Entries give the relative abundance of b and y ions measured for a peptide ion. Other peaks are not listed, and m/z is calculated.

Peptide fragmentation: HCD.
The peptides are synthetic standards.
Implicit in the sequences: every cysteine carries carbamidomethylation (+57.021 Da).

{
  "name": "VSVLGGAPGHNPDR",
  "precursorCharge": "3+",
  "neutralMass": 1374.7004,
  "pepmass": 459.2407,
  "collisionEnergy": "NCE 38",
  "mzs": [175.1190, 187.1077, 286.1761, 290.1459, 319.6539, 348.1646, 387.1987, 396.6910, 432.2096, 460.7203, 489.2310, 501.2416, 545.7731, 638.3005, 695.3220, 792.3748, 863.4119, 920.4333, 977.4548, 1090.5388],
  "intensities": [51, 42, 4, 1, 35, 21, 46, 92, 10, 4, 18, 43, 4, 20, 40, 100, 5, 9, 35, 8],
  "label": ["y1", "b2", "b3", "y2", "y5(2+)", "y6(2+)", "y3", "y7(2+)", "y8(2+)", "y9(2+)", "y10(2+)", "y4", "y11(2+)", "y5", "y6", "y7", "y8", "y9", "y10", "y11"]
}

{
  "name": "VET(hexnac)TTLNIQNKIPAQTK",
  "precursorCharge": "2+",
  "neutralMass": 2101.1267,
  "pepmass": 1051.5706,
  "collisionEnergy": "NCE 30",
  "mzs": [147.1128, 229.1183, 248.1605, 376.2191, 447.2562, 544.3090, 657.3930, 684.4039, 723.3777, 734.9277, 785.4880, 899.5309, 927.9940, 1027.5895, 1140.6736, 1254.7164, 1367.8005, 1468.8481],
  "intensities": [2, 6, 9, 5, 2, 100, 12, 3, 2, 9, 10, 11, 2, 16, 10, 21, 7, 5],
  "label": ["y1", "b2", "y2", "y3", "y4", "y5", "y6", "y12(2+)", "b11(2+)", "y13(2+)", "y7", "y8", "b15(2+)", "y9", "y10", "y11", "y12", "y13"]
}

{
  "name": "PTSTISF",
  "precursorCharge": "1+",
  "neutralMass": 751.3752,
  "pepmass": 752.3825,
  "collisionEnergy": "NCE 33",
  "mzs": [166.0863, 199.1077, 253.1183, 286.1397, 366.2024, 387.1874, 500.2715, 587.3035],
  "intensities": [7, 41, 16, 30, 5, 100, 20, 11],
  "label": ["y1", "b2", "y2", "b3", "y3", "b4", "b5", "b6"]
}

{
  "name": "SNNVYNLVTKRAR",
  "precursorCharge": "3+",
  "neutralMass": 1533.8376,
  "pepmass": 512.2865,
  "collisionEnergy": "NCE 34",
  "mzs": [175.1190, 202.0822, 246.1561, 316.1252, 316.2036, 365.7378, 415.1936, 422.2798, 479.3012, 560.8329, 610.3671, 631.3998, 667.3886, 724.4100],
  "intensities": [4, 27, 1, 9, 2, 4, 2, 6, 26, 100, 33, 2, 52, 3],
  "label": ["y1", "b2", "y2", "b3", "y5(2+)", "y6(2+)", "b4", "y7(2+)", "y8(2+)", "y9(2+)", "y10(2+)", "y5", "y11(2+)", "y12(2+)"]
}